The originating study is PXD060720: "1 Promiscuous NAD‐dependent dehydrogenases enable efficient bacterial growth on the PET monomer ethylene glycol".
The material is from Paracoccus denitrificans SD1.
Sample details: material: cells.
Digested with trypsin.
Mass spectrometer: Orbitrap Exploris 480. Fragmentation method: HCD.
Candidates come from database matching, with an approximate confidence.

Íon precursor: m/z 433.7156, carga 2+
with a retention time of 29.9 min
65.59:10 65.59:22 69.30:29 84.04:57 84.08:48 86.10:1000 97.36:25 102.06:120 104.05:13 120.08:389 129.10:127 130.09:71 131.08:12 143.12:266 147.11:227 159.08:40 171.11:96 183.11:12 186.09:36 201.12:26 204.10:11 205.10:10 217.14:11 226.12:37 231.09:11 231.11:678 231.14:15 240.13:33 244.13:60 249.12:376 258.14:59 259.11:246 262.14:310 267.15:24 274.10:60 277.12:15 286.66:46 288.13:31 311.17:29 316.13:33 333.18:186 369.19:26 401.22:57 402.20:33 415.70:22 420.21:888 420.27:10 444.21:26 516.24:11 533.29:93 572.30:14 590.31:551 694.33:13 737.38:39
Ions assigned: y1 at 147.11 | y2 at 262.14 | y3 at 333.18 | y4 at 420.21 | y5 at 533.29 | y5++ at 267.15 | y6 at 590.31 | y7 at 737.38 | y7++ at 369.19 | b2 at 277.12 | y1-H2O at 129.10 | y1-NH3 at 130.09 | y2-H2O at 244.13 | y4-H2O at 402.20 | y5-H2O++ at 258.14 | y6-H2O at 572.30 | y6-H2O++ at 286.66 | b2-H2O at 259.11 | b3-H2O at 316.13 | b5-H2O at 516.24 | a1 at 102.06 | a2 at 249.12 | SA-CO internal at 131.08 | GL-CO internal at 143.12 | SA internal at 159.08 | GL internal at 171.11 | LS-H2O internal at 183.11 | LS internal at 201.12 | FG internal at 205.10 | SAD internal at 274.10 | imm. E-H2O at 84.04 | imm. K-NH3 at 84.08 | imm. L/I at 86.10 | imm. F at 120.08
Rank 1: EFGLSADK (prob. 0.99)
Formula: C38H59N9O14
Theoretical neutral mass: 865.4181 Da
Precursor error: -1.7 ppm
Explained intensity: 83%
Bond coverage: 7 of 7
Protein: Dihydrolipoyl dehydrogenase (Pden_0611, A1AZM9)
Location: 68-75
Observed mass: 865.417 Da